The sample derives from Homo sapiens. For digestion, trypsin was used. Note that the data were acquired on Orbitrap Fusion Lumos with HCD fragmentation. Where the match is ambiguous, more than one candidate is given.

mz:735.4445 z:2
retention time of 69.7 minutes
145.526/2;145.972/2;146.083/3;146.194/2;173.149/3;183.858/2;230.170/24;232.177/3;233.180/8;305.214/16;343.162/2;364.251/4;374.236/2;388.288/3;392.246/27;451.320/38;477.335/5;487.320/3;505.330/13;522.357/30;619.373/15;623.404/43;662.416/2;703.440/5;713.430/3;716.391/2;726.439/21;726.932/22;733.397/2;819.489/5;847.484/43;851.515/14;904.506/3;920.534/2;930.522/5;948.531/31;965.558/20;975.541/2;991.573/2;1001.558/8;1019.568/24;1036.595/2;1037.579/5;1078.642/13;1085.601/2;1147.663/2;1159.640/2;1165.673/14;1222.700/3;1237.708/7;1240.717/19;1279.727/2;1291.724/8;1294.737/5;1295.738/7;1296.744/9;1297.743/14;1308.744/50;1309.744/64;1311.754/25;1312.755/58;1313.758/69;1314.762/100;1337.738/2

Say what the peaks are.
y1+: 451.320
y2+: 522.357
y3+: 623.404
y5+: 851.515
y6+: 965.558
y7+: 1078.642
b1+: 392.246
b2+: 505.330
b3+: 619.373
b5+: 847.484
b6+: 948.531
b7+: 1019.568
b2-H2O+: 487.320
b4-H2O+: 716.391
b6-H2O+: 930.522
b7-H2O+: 1001.558
a1+: 364.251
a2+: 477.335
a5+: 819.489
a6+: 920.534
a7+: 991.573
prec-H2O++: 726.439
prec-NH3++: 726.932
internal-LND: 343.162
whole tag: 305.214

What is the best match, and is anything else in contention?
(tmtpro)-SLNDITAK(tmtpro), probability 0.98

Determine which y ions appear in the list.
y1, y2, y3, y5, y6 and y7.

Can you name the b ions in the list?
b1, b2, b3, b5, b6 and b7.

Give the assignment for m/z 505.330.
The signal at m/z 505.330 is annotated b2+: the first 2 residues (SL), charge 1+.